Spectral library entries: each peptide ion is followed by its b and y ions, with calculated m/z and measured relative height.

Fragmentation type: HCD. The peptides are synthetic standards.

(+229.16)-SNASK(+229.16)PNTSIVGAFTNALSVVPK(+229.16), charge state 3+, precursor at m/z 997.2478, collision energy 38
317.202(3) b1,376.276(12) y1,431.245(3) b2,473.328(100) y2,473.790(8) b5^2+
502.282(3) b3,572.397(15) y3,579.338(4) b7^2+,589.314(2) b4,629.861(6) b8^2+
671.465(4) y4,673.377(27) b9^2+,729.919(21) b10^2+,758.497(10) y5,779.454(17) b11^2+
807.964(17) b12^2+,843.483(18) b13^2+,871.581(4) y6,917.038(7) y16^2+,942.619(1) y7
946.572(8) b5,967.541(3) b15^2+,1024.562(6) b16^2+,1056.661(1) y8,1060.081(5) b17^2+
1116.623(2) b18^2+,1157.709(2) y9,1345.748(2) b9,1458.832(2) b10,1557.900(1) b11

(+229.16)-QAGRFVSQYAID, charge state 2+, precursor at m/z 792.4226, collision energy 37
247.129(16) y2,358.229(26) b1,429.266(11) b2,444.766(8) b6^2+,486.287(7) b3
488.282(14) b7^2+,552.312(100) b8^2+,633.843(100) b9^2+,642.388(5) b4,669.362(85) b10^2+
725.904(14) b11^2+,888.525(3) b6,975.557(8) b7,1103.616(15) b8,1155.579(6) y10
1226.616(7) y11,1266.679(11) b9,1337.716(9) b10

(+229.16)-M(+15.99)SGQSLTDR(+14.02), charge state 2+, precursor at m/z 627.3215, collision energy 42
189.135(100) y1,304.162(6) y2,377.206(3) b1,405.209(3) y3,464.238(1) b2
518.293(4) y4,521.259(2) b3,605.325(5) y5,649.318(2) b4,733.384(1) y6
736.350(3) b5,790.405(21) y7,877.437(19) y8

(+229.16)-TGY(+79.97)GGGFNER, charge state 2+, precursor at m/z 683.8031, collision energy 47
175.119(100) y1,304.162(17) y2,331.218(24) b1,388.239(26) b2,418.204(12) y3
565.273(5) y4,622.294(8) y5,631.269(13) b3,679.316(7) y6,688.290(11) b4
736.337(17) y7,745.312(16) b5,802.333(31) b6,949.402(4) b7,979.367(2) y8
1036.388(4) y9,1063.445(3) b8

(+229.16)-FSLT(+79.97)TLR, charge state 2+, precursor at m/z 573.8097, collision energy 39
175.119(100) y1,288.203(11) y2,377.239(24) b1,389.251(22) y3,464.271(25) b2
577.355(17) b3

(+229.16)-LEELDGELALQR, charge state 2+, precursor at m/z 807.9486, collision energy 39
175.119(59) y1,303.178(9) y2,343.254(35) b1,416.262(9) y3,472.297(33) b2
487.299(9) y4,600.383(28) y5,601.339(35) b3,714.424(17) b4,786.447(100) y7
829.450(50) b5,886.472(17) b6,901.474(9) y8,1014.558(15) y9,1015.515(59) b7
1128.599(17) b8,1143.600(11) y10,1199.636(17) b9,1272.643(15) y11,1312.720(2) b10

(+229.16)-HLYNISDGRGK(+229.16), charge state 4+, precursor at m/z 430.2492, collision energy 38
184.118(7) b1^2+,240.660(3) b2^2+,322.192(2) b3^2+,323.714(67) y4^2+,367.229(100) b1
376.276(16) y1,379.213(9) b4^2+,381.227(7) y5^2+,424.743(39) y6^2+,433.297(19) y2
480.313(50) b2,481.285(19) y7^2+,538.307(42) y8^2+,619.838(14) y9^2+,643.377(6) b3
757.419(11) b4,848.479(3) y6

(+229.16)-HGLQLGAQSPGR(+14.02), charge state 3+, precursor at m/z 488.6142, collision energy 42
172.108(56) y3^2+,184.118(16) b1^2+,189.135(74) y1,212.629(22) b2^2+,246.156(10) y2
333.200(47) b4^2+,343.209(35) y3,367.229(46) b1,424.251(98) b2,430.241(44) y4
537.335(100) b3,558.299(24) y5,629.337(17) y6,665.393(48) b4,686.358(57) y7
799.442(14) y8

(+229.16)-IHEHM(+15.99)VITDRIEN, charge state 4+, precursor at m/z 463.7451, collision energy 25
133.061(12) y1,240.660(1) b2^2+,298.488(13) b5^3+,331.511(14) b6^3+,369.206(3) b7^3+
373.711(15) b4^2+,402.888(7) b8^3+,430.727(2) y7^2+,447.229(62) b5^2+,480.313(2) b2
493.264(11) b10^3+,496.763(100) b6^2+,530.959(4) b11^3+,531.289(6) y4,553.305(12) b7^2+
573.973(37) b12^3+,609.356(3) b3,646.315(9) y5,746.415(1) b4,747.363(47) y6
860.447(4) y7

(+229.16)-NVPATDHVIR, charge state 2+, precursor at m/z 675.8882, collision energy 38
175.119(28) y1,288.203(6) y2,344.213(75) b1,387.271(3) y3,443.282(52) b2
454.751(1) y8^2+,482.756(36) b7^2+,524.330(100) y4,532.290(11) b8^2+,540.334(1) b3
588.832(3) b9^2+,611.371(4) b4,639.357(2) y5,712.419(4) b5,740.405(2) y6
811.442(3) y7,827.446(48) b6,908.495(42) y8,964.505(6) b7,1007.563(8) y9
1063.573(3) b8,1176.657(5) b9

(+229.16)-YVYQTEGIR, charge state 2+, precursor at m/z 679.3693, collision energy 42
175.119(100) y1,288.203(6) y2,345.224(74) y3,393.234(85) b1,474.267(11) y4
492.302(79) b2,575.315(10) y5,655.365(56) b3,703.373(10) y6,783.424(37) b4
866.437(32) y7,884.472(12) b5,965.505(28) y8,1013.514(11) b6,1070.536(15) b7

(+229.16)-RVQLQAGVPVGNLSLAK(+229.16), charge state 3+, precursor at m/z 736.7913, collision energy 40
307.203(3) b3^2+,363.745(4) b4^2+,376.276(44) y1,386.271(8) b1,427.774(28) b5^2+
447.313(64) y2,463.293(19) b6^2+,485.340(2) b2,491.803(100) b7^2+,541.338(47) b8^2+
560.397(35) y3,564.353(2) y9^2+,589.864(11) b9^2+,613.398(4) b3,639.398(7) b10^2+
647.429(76) y4,667.909(7) b11^2+,724.930(13) b12^2+,726.482(5) b4,760.513(16) y5
781.472(2) b13^2+,824.988(1) b14^2+,854.541(8) b5,874.556(9) y6,925.578(6) b6
931.577(32) y7,982.600(58) b7,1030.646(9) y8,1081.668(46) b8,1127.699(18) y9
1277.789(2) b10,1334.811(3) b11,1448.854(5) b12